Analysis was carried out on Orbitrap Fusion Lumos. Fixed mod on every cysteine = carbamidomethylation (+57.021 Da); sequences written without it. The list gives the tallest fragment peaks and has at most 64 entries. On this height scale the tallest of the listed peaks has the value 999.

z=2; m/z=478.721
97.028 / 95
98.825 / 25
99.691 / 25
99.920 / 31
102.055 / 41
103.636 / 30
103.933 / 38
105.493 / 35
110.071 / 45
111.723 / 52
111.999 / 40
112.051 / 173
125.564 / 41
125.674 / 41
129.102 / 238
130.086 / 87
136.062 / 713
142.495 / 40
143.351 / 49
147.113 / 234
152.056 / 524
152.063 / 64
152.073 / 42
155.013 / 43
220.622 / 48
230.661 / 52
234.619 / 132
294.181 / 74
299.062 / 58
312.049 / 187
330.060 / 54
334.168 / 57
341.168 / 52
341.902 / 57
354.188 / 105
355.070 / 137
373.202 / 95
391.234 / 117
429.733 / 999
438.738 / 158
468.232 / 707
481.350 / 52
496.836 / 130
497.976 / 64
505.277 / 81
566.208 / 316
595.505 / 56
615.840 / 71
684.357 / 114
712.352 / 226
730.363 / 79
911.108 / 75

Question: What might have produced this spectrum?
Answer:
#1 RNT[Phospho]NPFK [99%]

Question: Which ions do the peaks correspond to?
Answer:
129.10,y1-H2O+
130.09,y1-NH3+
147.11,y1+
234.62,b4-H3PO4++
294.18,y2+
354.19,b3-H3PO4+
391.23,y3+
429.73,precursor-H3PO4++
468.23,b4-H3PO4+
505.28,y4+
566.21,b4+
712.35,b6-H3PO4+

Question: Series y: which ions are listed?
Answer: y1, y2, y3 and y4.

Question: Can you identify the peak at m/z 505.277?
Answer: The peak at m/z 505.277 is the ion y4+, which here means the last 4 residues (NPFK), charge 1+.